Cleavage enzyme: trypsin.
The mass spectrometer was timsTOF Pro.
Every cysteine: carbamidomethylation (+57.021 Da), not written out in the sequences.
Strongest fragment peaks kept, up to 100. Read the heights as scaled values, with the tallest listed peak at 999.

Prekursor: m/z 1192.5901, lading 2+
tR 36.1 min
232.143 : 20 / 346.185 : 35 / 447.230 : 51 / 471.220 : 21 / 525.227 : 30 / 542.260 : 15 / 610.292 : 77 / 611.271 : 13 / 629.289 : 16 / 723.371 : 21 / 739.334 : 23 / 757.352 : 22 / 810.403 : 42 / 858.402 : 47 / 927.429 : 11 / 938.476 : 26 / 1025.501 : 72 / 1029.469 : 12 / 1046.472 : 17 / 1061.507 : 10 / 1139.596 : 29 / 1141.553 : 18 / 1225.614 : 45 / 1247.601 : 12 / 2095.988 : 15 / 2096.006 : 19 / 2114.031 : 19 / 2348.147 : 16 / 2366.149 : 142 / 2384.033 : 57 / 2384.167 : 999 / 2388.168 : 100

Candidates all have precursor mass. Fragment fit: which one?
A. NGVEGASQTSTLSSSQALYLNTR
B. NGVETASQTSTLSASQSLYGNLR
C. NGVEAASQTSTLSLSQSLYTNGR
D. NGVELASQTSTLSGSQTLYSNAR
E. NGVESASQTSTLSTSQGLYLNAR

Chosen: C (NGVEAASQTSTLSLSQSLYTNGR). Ion matches (b and y): 1 for A, 1 for B, 16 for C, 4 for D and 1 for E.

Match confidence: almost certain, 99%
Ion assignments:
232.143,y2
346.185,y3
447.230,y4
610.292,y5
723.371,y6
810.403,y7
938.476,y8
1025.501,y9
1225.614,y11
2114.031,y20
471.220,b5
542.260,b6
629.289,b7
757.352,b8
858.402,b9
1046.472,b11
2096.006,y20-H2O
525.227,b6-NH3
611.271,b7-H2O
739.334,b8-H2O
927.429,b10-H2O
1141.553,b12-H2O
2384.167,precursor